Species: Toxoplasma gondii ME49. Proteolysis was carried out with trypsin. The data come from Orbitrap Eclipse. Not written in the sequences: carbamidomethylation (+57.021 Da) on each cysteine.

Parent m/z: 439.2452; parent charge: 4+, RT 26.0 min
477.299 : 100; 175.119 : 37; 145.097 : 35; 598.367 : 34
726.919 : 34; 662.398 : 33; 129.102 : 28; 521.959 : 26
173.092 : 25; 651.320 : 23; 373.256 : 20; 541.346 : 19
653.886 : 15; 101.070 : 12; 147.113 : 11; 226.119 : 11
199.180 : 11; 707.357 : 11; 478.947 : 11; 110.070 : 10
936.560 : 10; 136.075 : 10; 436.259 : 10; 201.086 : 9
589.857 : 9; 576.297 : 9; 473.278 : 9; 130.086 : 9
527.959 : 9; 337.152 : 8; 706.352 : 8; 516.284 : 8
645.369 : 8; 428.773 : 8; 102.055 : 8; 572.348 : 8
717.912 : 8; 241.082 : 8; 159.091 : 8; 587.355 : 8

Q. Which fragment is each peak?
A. 101.07 Q immonium; 102.06 E immonium; 145.10 a2; 173.09 b2; 175.12 y1; 201.09 int(AE); 373.26 y3; 428.77 y7++; 477.30 y8++; 527.96 y13+++; 541.35 y9++; 587.36 y5; 589.86 y10-NH3++; 598.37 y10++; 653.89 y11-NH3++; 662.40 y11++; 717.91 y12-H2O++; 726.92 y12++; 936.56 y8-NH3

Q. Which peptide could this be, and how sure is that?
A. TAEEQNKPLRVDVVR
Confidence: 99%